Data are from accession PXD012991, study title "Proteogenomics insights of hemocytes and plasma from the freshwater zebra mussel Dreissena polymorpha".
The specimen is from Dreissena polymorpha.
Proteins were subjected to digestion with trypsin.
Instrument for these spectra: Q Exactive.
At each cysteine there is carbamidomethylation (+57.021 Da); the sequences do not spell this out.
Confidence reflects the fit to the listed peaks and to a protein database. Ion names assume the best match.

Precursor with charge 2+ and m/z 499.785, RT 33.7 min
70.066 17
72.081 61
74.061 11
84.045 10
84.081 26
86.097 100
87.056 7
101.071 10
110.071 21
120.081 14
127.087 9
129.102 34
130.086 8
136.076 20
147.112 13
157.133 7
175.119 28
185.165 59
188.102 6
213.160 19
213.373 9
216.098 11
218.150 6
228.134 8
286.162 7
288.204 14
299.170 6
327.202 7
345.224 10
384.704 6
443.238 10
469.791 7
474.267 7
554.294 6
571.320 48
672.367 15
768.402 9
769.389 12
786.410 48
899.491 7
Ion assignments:
175.12 → y1 +R
345.22 → y3 +VA
474.27 → y4 +E
571.32 → y5 +P
286.16 → y5²⁺
672.37 → y6 +T
786.41 → y7 +N
899.49 → y8 +L
213.16 → b2 +VL
327.20 → b3 +N
554.29 → y5-NH3
768.40 → y7-H2O
769.39 → y7-NH3
384.70 → y7-H2O²⁺
185.17 → a2
188.10 → internal-NT-CO
216.10 → internal-NT
228.13 → internal-LN
70.07 → immonium P
72.08 → immonium V
74.06 → immonium T
84.05 → immonium E-H2O
86.10 → immonium L/I
87.06 → immonium N
Possible peptides:
- VLNTPEVAR (confidence 99%)
Matched intensity: 71% | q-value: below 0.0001 | Source protein: Achaete scute target 1 (DPMN_089034, A0A9D4KXE8) | Position in protein: 241-249 | Protein's organism: Dreissena polymorpha | Measured neutral mass: 997.555 Da | Order taken from the database: V7-A8